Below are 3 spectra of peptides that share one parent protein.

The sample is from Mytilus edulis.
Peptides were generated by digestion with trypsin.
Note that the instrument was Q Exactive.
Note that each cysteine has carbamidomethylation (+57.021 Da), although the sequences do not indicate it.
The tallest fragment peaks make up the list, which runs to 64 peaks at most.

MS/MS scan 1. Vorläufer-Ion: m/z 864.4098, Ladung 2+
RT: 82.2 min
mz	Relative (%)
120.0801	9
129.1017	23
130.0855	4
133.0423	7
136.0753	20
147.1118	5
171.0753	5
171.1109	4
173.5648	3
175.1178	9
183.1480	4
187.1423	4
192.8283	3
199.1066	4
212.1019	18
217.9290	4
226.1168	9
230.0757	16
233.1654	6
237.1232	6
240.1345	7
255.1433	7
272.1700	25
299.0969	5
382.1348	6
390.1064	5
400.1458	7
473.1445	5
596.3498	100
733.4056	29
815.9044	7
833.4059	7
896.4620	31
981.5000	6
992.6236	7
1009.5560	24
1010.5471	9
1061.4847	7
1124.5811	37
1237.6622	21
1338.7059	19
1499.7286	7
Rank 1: NDCTLDLYHPNIPR
Probability correct: 99%
Annotated peaks:
133.0423	Imm-C(cam)
136.0753	Imm-Y
175.1178	y(1)+
212.1019	internal-PN
230.0757	b(2)+
255.1433	y(2)-NH3+
272.1700	y(2)+
390.1064	b(3)+
473.1445	b(4)-H2O+
596.3498	y(5)+
733.4056	y(6)+
896.4620	y(7)+
1009.5560	y(8)+
1124.5811	y(9)+
1237.6622	y(10)+
1338.7059	y(11)+

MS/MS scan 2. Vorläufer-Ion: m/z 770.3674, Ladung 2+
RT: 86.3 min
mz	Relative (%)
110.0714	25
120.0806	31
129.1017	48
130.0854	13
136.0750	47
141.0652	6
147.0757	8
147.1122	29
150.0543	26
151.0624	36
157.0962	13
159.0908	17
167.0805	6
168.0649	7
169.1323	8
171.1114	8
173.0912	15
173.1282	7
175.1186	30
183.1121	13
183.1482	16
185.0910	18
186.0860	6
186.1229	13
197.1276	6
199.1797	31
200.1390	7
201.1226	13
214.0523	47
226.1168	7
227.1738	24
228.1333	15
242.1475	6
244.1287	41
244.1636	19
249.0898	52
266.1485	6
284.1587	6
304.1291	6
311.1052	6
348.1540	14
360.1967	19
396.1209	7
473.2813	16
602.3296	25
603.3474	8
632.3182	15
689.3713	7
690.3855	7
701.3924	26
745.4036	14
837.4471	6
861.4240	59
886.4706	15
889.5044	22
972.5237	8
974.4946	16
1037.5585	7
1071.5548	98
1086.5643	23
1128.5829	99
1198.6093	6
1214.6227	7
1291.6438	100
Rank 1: TM(+15.99)YGPLCVEIANR
Probability correct: 99%
Annotated peaks:
136.0750	Imm-Y
175.1186	y(1)+
185.0910	b(2)-CH4SO+
186.0860	internal-AN
249.0898	b(2)+
311.1052	internal-M(+15.99)Y
348.1540	b(3)-CH4SO+
360.1967	y(3)+
473.2813	y(4)+
602.3296	y(5)+
701.3924	y(6)+
861.4240	y(7)+
1071.5548	y(9)+
1128.5829	y(10)+
1291.6438	y(11)+

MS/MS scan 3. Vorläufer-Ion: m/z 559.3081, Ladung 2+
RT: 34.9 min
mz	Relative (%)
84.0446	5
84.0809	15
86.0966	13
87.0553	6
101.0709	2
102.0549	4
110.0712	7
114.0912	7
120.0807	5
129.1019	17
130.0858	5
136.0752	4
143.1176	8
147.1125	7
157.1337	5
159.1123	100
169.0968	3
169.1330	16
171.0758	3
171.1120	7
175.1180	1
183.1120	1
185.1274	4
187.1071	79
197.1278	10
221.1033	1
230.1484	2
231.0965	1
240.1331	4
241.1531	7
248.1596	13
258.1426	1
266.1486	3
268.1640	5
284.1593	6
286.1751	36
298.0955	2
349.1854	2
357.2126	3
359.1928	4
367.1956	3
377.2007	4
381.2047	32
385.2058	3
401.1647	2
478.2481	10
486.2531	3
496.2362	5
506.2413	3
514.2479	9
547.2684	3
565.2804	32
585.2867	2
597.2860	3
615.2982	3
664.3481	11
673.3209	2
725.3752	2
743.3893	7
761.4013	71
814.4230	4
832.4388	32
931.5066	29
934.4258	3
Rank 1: SVVAPVSTETK
Probability correct: 99%
Annotated peaks:
84.0446	Imm-E-H2O
84.0809	Imm-K-NH3
102.0549	Imm-E
129.1019	y(1)-H2O+
130.0858	y(1)-NH3+
143.1176	internal-VA-CO
147.1125	y(1)+
159.1123	a(2)+
169.0968	b(2)-H2O+
169.1330	internal-PV-CO
171.1120	internal-VA
187.1071	b(2)+
197.1278	internal-PV
230.1484	y(2)-H2O+
231.0965	internal-TE
248.1596	y(2)+
266.1486	internal-PVS-H2O
268.1640	b(3)-H2O+
284.1593	internal-PVS
286.1751	b(3)+
357.2126	b(4)+
359.1928	y(3)-H2O+
377.2007	y(3)+
381.2047	y(7)++
385.2058	internal-PVST
478.2481	y(4)+
514.2479	internal-PVSTE
547.2684	y(5)-H2O+
565.2804	y(5)+
615.2982	internal-PVSTET
664.3481	y(6)+
743.3893	y(7)-H2O+
761.4013	y(7)+
814.4230	y(8)-H2O+
832.4388	y(8)+
931.5066	y(9)+

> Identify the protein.
PCME (MEDL_7284, A0A8S3QC97).

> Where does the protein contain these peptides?
NDCTLDLYHPNIPR (128-141), TMYGPLCVEIANR (166-178), SVVAPVSTETK (293-303).

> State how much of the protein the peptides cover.
Covered: 38 of 547 residues = 7%.